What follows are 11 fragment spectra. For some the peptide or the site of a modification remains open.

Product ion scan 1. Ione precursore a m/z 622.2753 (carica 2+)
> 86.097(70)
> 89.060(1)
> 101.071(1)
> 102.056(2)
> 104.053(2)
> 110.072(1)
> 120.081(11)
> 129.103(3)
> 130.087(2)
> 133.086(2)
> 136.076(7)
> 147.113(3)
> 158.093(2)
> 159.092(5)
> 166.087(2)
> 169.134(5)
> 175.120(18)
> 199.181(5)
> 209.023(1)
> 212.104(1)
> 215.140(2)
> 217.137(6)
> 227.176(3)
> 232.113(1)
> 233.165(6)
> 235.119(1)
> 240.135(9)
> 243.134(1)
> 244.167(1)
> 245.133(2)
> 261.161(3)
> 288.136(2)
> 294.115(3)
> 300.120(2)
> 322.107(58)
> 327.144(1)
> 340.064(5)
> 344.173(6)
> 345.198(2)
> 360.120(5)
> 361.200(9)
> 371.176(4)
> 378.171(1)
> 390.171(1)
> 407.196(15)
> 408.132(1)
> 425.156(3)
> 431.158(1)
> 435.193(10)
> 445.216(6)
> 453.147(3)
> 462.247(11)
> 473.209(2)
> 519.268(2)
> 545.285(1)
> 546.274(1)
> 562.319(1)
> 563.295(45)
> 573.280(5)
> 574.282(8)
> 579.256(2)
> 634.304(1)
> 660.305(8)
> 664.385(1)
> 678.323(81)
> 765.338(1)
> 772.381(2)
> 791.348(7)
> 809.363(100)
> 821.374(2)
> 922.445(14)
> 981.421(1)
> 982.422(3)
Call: GC[+47.9847]LLMDTTWR
Confidence: highly likely, 85%
Also possible: -
Assigned peaks:
mz,ion
809.363,y6
678.323,y5
86.097,L/I immonium
322.107,b3
563.295,y4
175.120,y1
407.196,a4
922.445,y7
462.247,y3
435.193,b4
361.200,y2
660.305,y5-18
791.348,y6-18
217.137,internal LM-28
344.173,y2-17
445.216,y3-17
159.092,W immonium
199.181,internal LL-28
294.115,a3
227.176,internal LL
288.136,internal TW
104.053,M immonium
158.093,y1-17
245.133,internal LM
545.285,y4-18
546.274,y4-17
209.023,b2
378.171,internal C[+47.9847]LL

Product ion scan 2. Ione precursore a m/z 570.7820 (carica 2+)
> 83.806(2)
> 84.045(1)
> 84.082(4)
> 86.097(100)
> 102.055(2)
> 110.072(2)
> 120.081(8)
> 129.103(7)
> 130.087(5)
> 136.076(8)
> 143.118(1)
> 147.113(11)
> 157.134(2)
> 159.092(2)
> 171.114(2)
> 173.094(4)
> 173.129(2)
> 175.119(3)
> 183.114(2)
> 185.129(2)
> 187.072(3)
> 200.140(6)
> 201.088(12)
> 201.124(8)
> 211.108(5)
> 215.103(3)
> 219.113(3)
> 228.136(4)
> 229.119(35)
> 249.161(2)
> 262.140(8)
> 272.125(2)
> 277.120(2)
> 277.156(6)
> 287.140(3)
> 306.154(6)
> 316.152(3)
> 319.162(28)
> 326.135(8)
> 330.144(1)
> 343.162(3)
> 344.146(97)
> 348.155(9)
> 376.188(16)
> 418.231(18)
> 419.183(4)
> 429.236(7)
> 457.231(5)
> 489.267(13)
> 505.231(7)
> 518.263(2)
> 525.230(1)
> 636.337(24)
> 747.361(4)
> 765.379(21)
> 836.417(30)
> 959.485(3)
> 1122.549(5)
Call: [+27.9949]-YLAEFAVGDK
Confidence: highly likely, 90%
Also possible: -
Assigned peaks:
mz,ion
86.097,L/I immonium
836.417,y8
319.162,y3
636.337,y6
765.379,y7
418.231,y4
376.188,b3
489.267,y5
201.088,internal AE
147.113,y1
348.155,internal AEF
120.081,F immonium
136.076,Y immonium
262.140,y2
505.231,b4
129.103,y1-18
277.156,a2
130.087,y1-17
228.136,internal AVG
84.082,K-17 immonium
173.094,internal AE-28
343.162,internal AVGD
219.113,internal FA
287.140,b2-18
185.129,internal LA
102.055,E immonium
277.120,internal EF
272.125,internal VGD
171.114,internal AV
157.134,internal LA-28
84.045,E-18 immonium
330.144,internal AEF-18
143.118,internal AV-28

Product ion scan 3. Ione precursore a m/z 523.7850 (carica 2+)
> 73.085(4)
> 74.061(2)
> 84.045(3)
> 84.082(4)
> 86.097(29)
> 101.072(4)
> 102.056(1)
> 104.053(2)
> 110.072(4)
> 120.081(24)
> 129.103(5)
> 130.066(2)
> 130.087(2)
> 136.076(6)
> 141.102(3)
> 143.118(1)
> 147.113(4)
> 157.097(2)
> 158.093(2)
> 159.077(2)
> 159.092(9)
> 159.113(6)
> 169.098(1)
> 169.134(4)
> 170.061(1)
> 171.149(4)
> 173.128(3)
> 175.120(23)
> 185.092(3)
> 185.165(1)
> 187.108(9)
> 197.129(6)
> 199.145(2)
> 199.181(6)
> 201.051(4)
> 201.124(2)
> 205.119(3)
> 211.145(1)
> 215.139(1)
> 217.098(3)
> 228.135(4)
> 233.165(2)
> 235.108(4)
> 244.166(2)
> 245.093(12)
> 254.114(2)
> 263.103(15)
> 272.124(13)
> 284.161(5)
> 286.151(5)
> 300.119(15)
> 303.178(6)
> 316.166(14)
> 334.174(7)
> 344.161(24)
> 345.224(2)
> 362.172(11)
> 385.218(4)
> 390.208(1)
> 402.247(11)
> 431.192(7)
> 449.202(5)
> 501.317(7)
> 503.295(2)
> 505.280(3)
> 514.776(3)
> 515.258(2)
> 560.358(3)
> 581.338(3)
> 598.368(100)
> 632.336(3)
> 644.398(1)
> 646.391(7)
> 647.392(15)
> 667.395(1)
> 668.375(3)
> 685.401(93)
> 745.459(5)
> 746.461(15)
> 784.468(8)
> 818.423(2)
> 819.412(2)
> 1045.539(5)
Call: [+27.9949]-FSVSPVVQR
Confidence: about even, 60%
Also possible: FS[+27.9949]VSPVVQR [less likely, 30%]
Positional isomers that this scan does not fully resolve.
Assigned peaks, taking the likeliest candidate:
mz,ion
598.368,y5
685.401,y6
344.161,b3-18
120.081,F immonium
175.120,y1
263.103,b2
245.093,b2-18
402.247,y3
362.172,b3
187.108,internal SV
784.468,y7
501.317,y4
334.174,a3
431.192,b4-18
303.178,y2
159.113,internal SV-28
197.129,internal PV
449.202,b4
284.161,internal VSP
286.151,y2-17
228.135,internal VQ
169.134,internal PV-28
235.108,a2
101.072,Q immonium
171.149,internal VV-28
385.218,y3-17
185.092,internal SP
84.045,Q-17 immonium
581.338,y5-17
514.776,precursor-18^2
668.375,y6-17
158.093,y1-17
157.097,internal SP-28
199.145,internal VV
667.395,y6-18
169.098,internal SV-18

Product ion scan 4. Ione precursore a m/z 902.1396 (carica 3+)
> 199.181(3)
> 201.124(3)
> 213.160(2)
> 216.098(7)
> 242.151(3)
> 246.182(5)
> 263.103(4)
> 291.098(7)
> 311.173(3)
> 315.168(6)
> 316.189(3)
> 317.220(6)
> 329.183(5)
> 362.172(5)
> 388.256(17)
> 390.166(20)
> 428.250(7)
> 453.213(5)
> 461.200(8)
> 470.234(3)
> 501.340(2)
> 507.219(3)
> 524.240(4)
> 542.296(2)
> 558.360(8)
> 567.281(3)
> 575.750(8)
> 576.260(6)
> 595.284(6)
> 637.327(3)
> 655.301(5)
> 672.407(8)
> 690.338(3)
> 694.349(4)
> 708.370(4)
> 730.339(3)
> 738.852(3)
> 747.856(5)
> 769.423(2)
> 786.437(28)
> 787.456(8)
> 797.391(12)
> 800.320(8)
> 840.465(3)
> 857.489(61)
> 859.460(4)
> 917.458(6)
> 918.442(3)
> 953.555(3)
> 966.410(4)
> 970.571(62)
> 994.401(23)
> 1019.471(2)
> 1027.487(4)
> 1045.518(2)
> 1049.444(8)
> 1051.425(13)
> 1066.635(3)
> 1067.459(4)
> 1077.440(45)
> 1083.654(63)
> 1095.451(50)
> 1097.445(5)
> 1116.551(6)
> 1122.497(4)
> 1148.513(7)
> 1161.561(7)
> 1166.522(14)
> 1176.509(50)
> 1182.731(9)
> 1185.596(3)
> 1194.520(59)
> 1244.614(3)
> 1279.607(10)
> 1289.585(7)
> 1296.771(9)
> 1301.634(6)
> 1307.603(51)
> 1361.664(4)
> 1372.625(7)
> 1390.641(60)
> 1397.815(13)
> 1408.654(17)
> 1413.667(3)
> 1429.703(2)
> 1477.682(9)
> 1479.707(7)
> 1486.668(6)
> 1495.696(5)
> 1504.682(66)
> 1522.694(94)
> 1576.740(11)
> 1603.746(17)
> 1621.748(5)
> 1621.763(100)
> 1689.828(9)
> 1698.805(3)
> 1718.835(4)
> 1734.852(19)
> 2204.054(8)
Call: [+27.9949]-DFVASHDGHTVITNVLIANNGIAAVK
Confidence: highly likely, 90%
Also possible: -
Assigned peaks:
mz,ion
1621.763,b15
1522.694,b14
1504.682,b14-18
1083.654,y11
970.571,y10
857.489,y9
1390.641,b13-18
1194.520,b11
1307.603,b12
1095.451,b10
1176.509,b11-18
1077.440,b10-18
994.401,b9
390.166,b3
1734.852,b16
1408.654,b13
388.256,y4
1603.746,b15-18
1166.522,a11
1397.815,y14
1279.607,a12
1296.771,y13
1182.731,y12
461.200,b4
800.320,b7
558.360,y6
672.407,y7
291.098,b2
1289.585,b12-18
428.250,internal VITN
216.098,internal TN
317.220,y3
315.168,internal TNV
362.172,a3
329.183,internal ITN
246.182,y2
1067.459,a10
263.103,a2
966.410,a9
1185.596,b23-18^2
1066.635,y11-17
840.465,y9-17
201.124,internal TV
242.151,internal GIA
311.173,internal ITN-18
501.340,y5
769.423,y8-17
213.160,internal VI

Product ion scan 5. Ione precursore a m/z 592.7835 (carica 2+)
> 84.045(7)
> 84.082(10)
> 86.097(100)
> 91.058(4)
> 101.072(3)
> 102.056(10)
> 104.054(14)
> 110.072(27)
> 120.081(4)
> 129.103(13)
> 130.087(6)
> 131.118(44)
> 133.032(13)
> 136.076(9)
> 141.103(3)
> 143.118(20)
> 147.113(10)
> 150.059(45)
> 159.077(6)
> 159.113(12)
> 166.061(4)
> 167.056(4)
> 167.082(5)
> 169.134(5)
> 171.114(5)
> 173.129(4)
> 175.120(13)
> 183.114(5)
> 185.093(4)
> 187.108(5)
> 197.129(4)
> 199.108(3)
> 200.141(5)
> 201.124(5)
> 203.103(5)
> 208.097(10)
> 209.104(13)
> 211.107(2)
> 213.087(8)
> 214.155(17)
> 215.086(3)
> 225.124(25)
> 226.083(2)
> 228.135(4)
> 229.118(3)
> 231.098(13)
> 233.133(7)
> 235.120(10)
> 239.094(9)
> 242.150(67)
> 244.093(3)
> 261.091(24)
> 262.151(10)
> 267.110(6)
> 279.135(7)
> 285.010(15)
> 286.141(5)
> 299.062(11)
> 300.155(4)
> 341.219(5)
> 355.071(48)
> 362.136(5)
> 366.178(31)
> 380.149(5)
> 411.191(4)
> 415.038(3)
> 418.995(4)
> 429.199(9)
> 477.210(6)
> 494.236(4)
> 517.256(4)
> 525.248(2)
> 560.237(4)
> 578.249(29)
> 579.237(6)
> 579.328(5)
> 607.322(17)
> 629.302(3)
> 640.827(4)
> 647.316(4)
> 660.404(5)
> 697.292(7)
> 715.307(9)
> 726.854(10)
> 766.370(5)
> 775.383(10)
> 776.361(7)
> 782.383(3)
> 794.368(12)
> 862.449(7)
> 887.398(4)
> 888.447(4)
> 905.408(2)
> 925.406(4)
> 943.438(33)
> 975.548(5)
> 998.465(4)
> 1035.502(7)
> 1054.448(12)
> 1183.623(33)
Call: LQVEHPTTEM
Confidence: almost certain, 99%
Also possible: -
Assigned peaks:
mz,ion
86.097,L/I immonium
242.150,b2
150.059,y1
366.178,internal VEH
578.249,y5
110.072,H immonium
225.124,b2-17
261.091,y2-18
607.322,b5
214.155,a2
104.054,M immonium
231.098,internal TE
1054.448,y9-17
102.056,E immonium
235.120,internal HP
429.199,internal PTTE
715.307,y6
213.087,internal TE-18
84.045,E-18 immonium
697.292,y6-18
267.110,internal EH
579.328,a5
203.103,internal TT
171.114,internal PT-28
380.149,y3
200.141,internal QV-28
341.219,b3
201.124,internal VE-28
362.136,y3-18
925.406,y8-18
300.155,internal PTT
185.093,internal TT-18
228.135,internal QV
494.236,internal QVEH
560.237,y5-18
229.118,internal VE
101.072,Q immonium
199.108,internal PT
211.107,internal VE-18

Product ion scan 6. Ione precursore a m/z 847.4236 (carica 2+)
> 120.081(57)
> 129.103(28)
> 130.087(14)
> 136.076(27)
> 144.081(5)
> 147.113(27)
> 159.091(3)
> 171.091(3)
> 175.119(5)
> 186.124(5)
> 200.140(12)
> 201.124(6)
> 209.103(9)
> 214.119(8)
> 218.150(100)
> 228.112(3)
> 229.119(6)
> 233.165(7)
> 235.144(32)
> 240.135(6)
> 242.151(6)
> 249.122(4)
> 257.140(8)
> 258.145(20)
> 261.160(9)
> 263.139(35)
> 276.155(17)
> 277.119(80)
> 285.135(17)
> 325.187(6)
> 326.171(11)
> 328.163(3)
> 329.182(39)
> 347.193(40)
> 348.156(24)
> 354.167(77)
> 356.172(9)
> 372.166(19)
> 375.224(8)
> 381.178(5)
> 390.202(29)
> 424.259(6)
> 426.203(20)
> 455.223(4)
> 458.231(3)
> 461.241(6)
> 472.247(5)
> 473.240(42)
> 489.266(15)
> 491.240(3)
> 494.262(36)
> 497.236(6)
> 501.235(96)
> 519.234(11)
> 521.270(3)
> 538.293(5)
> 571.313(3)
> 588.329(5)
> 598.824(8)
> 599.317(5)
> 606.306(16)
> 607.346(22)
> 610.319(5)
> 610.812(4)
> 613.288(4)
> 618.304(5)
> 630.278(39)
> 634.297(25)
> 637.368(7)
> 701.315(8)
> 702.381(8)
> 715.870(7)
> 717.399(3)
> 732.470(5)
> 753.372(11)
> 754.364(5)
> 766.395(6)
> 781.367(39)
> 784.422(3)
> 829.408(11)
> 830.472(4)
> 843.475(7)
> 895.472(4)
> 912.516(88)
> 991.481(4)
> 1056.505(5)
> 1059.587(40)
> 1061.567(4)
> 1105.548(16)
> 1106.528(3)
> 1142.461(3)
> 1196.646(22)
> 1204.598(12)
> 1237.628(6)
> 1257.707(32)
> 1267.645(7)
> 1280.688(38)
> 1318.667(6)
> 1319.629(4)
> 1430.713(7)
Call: YVYAHFPINVNVEK with an M+1 precursor
Confidence: highly likely, 90%
Also possible: -
Assigned peaks:
mz,ion
912.516,y8
120.081,F immonium
1059.587,y9
781.367,b6
263.139,b2
235.144,a2
129.103,y1-18
147.113,y1
136.076,Y immonium
634.297,b5
1196.646,y10
426.203,b3
258.145,y2-18
372.166,internal YAH
276.155,y2
1105.548,b9
606.306,a5
489.266,y4
130.087,y1-17
519.234,internal YAHF
753.372,a6
356.172,internal AHF
598.824,y10^2
375.224,y3
702.381,y6
637.368,internal PINVNV
715.870,y12^2
325.187,internal PIN
1318.667,b11
497.236,b4
424.259,internal PINV
588.329,y5
328.163,internal NVN
571.313,y5-17

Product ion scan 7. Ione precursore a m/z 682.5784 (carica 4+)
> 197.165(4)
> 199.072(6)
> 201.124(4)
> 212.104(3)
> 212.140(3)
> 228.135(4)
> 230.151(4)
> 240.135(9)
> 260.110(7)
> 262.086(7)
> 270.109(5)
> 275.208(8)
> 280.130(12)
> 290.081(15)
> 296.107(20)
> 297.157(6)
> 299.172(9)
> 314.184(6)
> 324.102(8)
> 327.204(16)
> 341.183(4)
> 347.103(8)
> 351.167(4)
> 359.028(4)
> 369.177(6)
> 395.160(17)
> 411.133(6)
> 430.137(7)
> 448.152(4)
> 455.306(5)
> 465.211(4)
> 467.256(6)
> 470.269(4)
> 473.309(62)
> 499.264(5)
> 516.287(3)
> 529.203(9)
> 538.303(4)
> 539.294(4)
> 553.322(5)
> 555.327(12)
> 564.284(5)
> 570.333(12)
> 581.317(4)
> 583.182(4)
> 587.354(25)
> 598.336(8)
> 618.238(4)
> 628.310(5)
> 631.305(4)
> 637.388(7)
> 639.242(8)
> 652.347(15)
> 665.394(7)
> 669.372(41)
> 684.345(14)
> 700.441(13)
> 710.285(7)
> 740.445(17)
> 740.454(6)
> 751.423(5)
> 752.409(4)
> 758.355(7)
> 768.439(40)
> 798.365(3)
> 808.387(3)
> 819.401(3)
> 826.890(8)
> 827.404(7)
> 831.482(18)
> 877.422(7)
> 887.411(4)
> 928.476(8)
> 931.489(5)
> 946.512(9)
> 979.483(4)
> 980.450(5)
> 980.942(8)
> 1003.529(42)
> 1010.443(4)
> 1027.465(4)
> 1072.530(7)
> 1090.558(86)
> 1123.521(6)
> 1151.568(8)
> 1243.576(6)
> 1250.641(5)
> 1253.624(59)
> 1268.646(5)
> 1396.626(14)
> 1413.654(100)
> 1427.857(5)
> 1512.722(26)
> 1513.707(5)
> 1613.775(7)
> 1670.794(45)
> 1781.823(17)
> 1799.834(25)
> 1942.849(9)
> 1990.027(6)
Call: [+57.0215]-AVQKAGGVC[+57.0215]EGTVC[+57.0215]YSGDMLNPTKK
Confidence: less likely, 35%
Also possible: AVQK[+57.0215]AGGVC[+57.0215]EGTVC[+57.0215]YSGDMLNPTKK [less likely, 35%]
Positional isomers that this scan does not fully resolve.
Assigned peaks, taking the likeliest candidate:
mz,ion
1413.654,y12
1090.558,y10
473.309,y4
1253.624,y11
1670.794,y15
1003.529,y9
669.372,b7
768.439,b8
1512.722,y13
587.354,y5
1799.834,y16
296.107,internal C[+57.0215]Y-28
831.482,y7
1781.823,b17
740.445,a8
327.204,internal PTK
290.081,internal C[+57.0215]E
652.347,b7-17
1396.626,y12-17
700.441,y6
555.327,b5
570.333,y5-17
946.512,y8
1942.849,y17-17
347.103,internal C[+57.0215]EG
324.102,internal C[+57.0215]Y
275.208,y2
928.476,b9
826.890,y15-18^2
262.086,internal C[+57.0215]E-28
1613.775,y14
411.133,internal C[+57.0215]YS
467.256,b4-17
314.184,internal KAGG
751.423,b8-17
980.450,y17^2
455.306,y4-18
230.151,internal TK
228.135,b2
201.124,internal TV
538.303,b5-17
448.152,internal C[+57.0215]EGT
212.140,internal TK-18
212.104,internal NP

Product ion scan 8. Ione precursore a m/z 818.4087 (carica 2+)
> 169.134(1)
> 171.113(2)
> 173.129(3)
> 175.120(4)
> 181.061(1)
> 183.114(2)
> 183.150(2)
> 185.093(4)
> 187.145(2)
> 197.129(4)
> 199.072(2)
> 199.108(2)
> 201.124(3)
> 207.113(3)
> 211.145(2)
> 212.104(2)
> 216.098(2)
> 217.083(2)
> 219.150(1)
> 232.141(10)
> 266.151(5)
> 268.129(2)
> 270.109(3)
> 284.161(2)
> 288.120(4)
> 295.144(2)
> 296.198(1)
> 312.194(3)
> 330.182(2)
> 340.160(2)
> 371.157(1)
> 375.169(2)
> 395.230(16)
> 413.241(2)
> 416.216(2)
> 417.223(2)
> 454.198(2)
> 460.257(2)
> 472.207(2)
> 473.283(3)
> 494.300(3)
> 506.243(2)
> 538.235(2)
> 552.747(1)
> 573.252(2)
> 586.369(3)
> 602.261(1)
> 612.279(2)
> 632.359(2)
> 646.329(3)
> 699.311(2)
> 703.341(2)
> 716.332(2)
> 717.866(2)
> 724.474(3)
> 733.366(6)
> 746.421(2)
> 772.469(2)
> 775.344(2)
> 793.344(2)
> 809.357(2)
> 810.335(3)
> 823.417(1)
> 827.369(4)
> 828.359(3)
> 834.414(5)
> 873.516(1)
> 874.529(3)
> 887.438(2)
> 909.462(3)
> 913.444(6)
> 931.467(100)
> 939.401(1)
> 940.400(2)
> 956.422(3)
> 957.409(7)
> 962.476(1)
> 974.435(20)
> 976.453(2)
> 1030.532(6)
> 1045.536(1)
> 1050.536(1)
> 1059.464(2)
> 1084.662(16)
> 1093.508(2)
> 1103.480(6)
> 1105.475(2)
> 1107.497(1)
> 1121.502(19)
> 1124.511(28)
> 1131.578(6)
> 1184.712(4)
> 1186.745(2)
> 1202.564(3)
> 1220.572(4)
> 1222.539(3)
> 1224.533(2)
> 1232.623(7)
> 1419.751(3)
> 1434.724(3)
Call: [+27.9949]-AVITVPAYFNDNQR
Confidence: more likely than not, 80%
Also possible: -
Assigned peaks:
mz,ion
1124.511,y9
395.230,b4-18
175.120,y1
494.300,b5-18
312.194,b3
956.422,y7
1202.564,b11-17
199.108,b2
413.241,b4
775.344,y6-18
417.223,y3
171.113,a2
940.400,y7-17 iso1
939.401,y7-17
1107.497,y9-17

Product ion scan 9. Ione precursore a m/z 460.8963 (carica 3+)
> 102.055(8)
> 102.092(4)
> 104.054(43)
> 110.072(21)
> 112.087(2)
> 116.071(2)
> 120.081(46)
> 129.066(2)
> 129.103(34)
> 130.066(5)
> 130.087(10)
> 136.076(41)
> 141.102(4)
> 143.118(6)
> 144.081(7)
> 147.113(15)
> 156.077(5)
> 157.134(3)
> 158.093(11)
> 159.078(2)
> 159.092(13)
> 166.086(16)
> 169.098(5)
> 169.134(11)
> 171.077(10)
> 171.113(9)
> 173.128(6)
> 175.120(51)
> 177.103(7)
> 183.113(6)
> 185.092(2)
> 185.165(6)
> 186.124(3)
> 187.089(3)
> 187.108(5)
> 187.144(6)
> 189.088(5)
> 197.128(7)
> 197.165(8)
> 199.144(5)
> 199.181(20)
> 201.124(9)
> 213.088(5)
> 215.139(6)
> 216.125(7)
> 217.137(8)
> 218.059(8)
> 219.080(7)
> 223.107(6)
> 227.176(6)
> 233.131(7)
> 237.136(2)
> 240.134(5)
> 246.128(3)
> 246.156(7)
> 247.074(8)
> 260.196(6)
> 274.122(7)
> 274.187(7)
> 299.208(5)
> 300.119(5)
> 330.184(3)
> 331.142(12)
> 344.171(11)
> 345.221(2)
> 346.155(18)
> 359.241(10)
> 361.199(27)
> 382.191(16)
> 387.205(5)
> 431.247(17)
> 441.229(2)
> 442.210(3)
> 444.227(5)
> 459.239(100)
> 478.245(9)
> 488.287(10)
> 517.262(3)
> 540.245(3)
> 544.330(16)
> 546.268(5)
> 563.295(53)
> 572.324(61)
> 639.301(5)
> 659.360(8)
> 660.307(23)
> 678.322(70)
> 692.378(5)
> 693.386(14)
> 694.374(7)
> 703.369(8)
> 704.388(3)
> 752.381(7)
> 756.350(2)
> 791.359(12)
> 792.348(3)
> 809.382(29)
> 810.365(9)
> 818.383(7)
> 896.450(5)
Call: KGC[+57.0215]LLMDTTWR
Confidence: almost certain, 99%
Also possible: -
Assigned peaks:
mz,ion
459.239,b4
678.322,y5
572.324,b5
563.295,y4
175.120,y1
104.054,M immonium
361.199,y2
660.307,y5-18
199.181,internal LL-28
346.155,b3
431.247,a4
544.330,a5
159.092,W immonium
791.359,y6-18
331.142,internal GC[+57.0215]L
344.171,y2-17
158.093,y1-17
703.369,b6
247.074,internal MD
218.059,internal GC[+57.0215]
274.122,internal C[+57.0215]L
219.080,internal MD-28
227.176,internal LL
444.227,internal GC[+57.0215]LL
387.205,internal C[+57.0215]LL
169.098,b2-17
546.268,y4-17
442.210,b4-17
186.124,b2
246.128,internal C[+57.0215]L-28
112.087,R-17 immonium
441.229,b4-18

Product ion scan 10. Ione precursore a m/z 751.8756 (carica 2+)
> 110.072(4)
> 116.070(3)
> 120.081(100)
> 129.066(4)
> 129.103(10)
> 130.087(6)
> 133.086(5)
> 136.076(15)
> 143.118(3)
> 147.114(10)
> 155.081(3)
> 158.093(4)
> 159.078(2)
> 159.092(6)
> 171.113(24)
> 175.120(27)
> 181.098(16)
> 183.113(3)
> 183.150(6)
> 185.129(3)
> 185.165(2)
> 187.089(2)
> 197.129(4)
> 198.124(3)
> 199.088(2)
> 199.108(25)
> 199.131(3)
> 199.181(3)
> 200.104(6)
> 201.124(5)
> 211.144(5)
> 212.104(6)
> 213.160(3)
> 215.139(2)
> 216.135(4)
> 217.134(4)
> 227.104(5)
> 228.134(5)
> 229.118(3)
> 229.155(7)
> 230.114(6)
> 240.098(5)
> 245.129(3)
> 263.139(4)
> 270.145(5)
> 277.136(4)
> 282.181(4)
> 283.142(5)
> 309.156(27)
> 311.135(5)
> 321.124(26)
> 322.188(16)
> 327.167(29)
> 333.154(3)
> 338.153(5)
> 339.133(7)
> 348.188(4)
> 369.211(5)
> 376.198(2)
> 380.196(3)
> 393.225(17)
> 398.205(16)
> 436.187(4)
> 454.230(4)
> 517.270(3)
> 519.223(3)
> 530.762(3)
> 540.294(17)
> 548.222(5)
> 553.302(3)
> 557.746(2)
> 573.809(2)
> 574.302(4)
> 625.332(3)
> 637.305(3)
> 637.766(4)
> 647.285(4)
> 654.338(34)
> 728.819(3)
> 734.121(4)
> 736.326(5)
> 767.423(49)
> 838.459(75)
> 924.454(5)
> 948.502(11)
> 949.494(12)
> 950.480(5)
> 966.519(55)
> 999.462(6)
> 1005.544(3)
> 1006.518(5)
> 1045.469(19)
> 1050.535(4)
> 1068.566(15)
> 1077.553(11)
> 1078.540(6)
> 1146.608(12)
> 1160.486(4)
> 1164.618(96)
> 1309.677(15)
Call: [+27.9949]-YFPTQALNFAFR
Confidence: highly likely, 90%
Also possible: -
Assigned peaks:
mz,ion
120.081,F immonium
1164.618,y10
838.459,y7
966.519,y8
767.423,y6
654.338,y5
327.167,internal PTQ
175.120,y1
309.156,internal PTQ-18
321.124,b2-18
199.108,internal PT
171.113,internal PT-28
540.294,y4
393.225,y3
322.188,y2
398.205,internal PTQA
181.098,internal PT-18
136.076,Y immonium
1146.608,y10-18
949.494,y8-17
339.133,b2
230.114,internal TQ
212.104,internal TQ-18
200.104,internal QA
736.326,b6
228.134,internal LN
217.134,internal FP-28
158.093,y1-17
436.187,b3
647.285,b5-18
574.302,y10-17^2
1050.535,y9-17
637.305,y5-17
245.129,internal FP
519.223,b4-18
185.129,internal AL
625.332,internal PTQALN
333.154,internal NFA
573.809,y10-18^2
376.198,y3-17

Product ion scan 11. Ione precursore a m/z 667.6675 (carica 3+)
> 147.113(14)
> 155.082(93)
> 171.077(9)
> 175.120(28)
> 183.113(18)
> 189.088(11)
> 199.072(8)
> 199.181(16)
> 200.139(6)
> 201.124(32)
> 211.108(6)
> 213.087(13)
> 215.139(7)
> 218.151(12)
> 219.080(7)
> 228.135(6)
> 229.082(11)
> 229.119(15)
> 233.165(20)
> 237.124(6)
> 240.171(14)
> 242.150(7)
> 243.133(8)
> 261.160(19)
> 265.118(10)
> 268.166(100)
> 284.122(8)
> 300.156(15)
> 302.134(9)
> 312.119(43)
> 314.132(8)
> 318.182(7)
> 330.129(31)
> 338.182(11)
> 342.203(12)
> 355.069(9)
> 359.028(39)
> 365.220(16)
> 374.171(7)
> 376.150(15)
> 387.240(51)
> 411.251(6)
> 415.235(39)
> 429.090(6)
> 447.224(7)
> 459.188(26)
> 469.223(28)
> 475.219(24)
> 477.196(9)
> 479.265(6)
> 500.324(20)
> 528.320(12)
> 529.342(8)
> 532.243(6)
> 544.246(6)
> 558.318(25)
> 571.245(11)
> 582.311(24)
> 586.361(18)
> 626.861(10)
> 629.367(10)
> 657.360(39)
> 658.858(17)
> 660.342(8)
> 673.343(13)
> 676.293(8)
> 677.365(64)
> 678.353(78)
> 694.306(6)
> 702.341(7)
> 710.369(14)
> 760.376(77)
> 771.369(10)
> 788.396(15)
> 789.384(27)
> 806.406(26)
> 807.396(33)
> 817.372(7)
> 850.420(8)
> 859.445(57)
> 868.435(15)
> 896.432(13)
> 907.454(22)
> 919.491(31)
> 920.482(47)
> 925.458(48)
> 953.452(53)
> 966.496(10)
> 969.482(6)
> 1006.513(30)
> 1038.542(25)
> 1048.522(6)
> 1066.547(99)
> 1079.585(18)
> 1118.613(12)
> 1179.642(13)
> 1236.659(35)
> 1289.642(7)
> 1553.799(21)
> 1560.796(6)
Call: EVYTSNLQLGGT[+27.9949]QIMYR
Confidence: more likely than not, 70%
Also possible: -
Assigned peaks:
mz,ion
1066.547,y9
953.452,y8
807.396,b7
201.124,a2
175.120,y1
469.223,y3
789.384,b7-18
582.311,y4
475.219,b4-18
229.119,b2
710.369,y5
896.432,y7
338.182,y2
676.293,b6-18
374.171,b3-18
228.135,internal LGG
1048.522,b9
694.306,b6
211.108,b2-18

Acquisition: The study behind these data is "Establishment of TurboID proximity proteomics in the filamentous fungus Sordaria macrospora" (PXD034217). Species sampled: Sordaria macrospora. The study establishes TurboID-based proximity labeling (BioID) in the filamentous fungus Sordaria macrospora, using the STRIPAK complex interactor SCI1 as bait. Four biological replicates of a deletion strain complemented with SCI1-TurboID and four of a control strain expressing free TurboID were biotin-boosted, and biotinylated proteins were affinity-enriched and quantified label-free. Cleavage enzyme: trypsin. MS instrument: Q Exactive HF. Fragments with a clear isotope pattern were recalculated as singly charged ions.